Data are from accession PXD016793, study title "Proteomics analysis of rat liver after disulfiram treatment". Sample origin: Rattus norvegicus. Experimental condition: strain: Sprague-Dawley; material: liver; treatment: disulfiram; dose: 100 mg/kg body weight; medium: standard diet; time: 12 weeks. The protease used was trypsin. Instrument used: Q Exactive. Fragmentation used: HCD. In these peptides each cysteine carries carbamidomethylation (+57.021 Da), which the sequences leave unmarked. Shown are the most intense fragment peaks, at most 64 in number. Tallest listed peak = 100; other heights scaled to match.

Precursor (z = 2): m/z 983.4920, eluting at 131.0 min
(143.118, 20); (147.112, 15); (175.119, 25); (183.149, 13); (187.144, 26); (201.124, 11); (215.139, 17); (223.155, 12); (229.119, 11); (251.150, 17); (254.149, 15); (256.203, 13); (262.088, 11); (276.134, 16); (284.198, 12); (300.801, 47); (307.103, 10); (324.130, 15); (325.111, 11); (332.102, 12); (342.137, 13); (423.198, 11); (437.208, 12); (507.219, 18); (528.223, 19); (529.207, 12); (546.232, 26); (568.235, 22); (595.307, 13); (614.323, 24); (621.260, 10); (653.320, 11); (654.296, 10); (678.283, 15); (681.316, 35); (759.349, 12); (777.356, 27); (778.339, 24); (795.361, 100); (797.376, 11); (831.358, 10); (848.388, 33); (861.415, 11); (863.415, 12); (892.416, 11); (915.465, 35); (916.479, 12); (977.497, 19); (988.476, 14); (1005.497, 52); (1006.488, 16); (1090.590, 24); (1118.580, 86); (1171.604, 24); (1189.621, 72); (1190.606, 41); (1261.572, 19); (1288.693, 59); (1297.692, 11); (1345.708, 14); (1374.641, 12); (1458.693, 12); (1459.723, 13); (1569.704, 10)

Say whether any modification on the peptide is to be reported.
No, there is none to report.

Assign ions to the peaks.
187.144 -> internal TL-CO, 215.139 -> internal TL, 223.155 -> a2+, 229.119 -> y2-NH3+, 251.150 -> b2+, 284.198 -> internal LAV, 332.102 -> internal GNC, 507.219 -> y4+, 568.235 -> b5+, 595.307 -> b11++, 621.260 -> y5+, 653.320 -> a6+, 678.283 -> y6+, 681.316 -> b6+, 759.349 -> y7-H2O+, 777.356 -> y7+, 778.339 -> b7-NH3+, 795.361 -> b7+, 831.358 -> y8-NH3+, 848.388 -> y8+, 892.416 -> b8+, 977.497 -> a9+, 988.476 -> b9-NH3+, 1005.497 -> b9+, 1090.590 -> a10+, 1118.580 -> b10+, 1171.604 -> y11+, 1189.621 -> b11+, 1288.693 -> b12+, 1345.708 -> b13+

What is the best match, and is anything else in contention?
1. HLDSDLNPLLAVGNCTLN - 99%

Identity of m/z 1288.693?
The peak at m/z 1288.693 belongs to b12+, i.e. the first 12 residues (HLDSDLNPLLAV), charge 1+.

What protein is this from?
Aldehyde oxidase 1 (Aox1, Q9Z0U5), residues 362 to 379.